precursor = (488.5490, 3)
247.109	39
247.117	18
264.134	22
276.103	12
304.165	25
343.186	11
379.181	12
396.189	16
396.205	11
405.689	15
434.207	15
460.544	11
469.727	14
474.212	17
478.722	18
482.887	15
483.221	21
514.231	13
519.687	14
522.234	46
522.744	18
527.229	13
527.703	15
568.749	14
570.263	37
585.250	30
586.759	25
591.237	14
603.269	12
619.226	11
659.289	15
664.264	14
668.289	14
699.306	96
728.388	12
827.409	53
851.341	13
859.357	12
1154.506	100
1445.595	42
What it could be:
1. QYESEKEHEER (secure, 99%)
Chemical formula: C60H90N18O25
Precursor error: -5.0 ppm
Explained intensity: 53%
Bond coverage: 8 of 10
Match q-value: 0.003
Measured neutral mass: 1462.625 Da
Order taken from the database: H8-E9, E10-R11
Peaks accounted for:
m/z 264.134: a2
m/z 304.165: y2
m/z 405.689: y6-NH3++
m/z 469.727: y7-H2O++
m/z 478.722: y7++
m/z 522.234: y8++
m/z 570.263: y4
m/z 586.759: y9++
m/z 619.226: b5-H2O
m/z 659.289: y10-H2O++
m/z 668.289: y10++
m/z 699.306: y5
m/z 827.409: y6
m/z 1154.506: y9-H2O

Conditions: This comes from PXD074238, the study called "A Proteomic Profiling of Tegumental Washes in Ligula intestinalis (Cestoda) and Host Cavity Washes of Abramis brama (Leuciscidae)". The sample: extract: PBS wash with protease inhibitors. Proteins were digested with trypsin. Recorded on timsTOF Pro.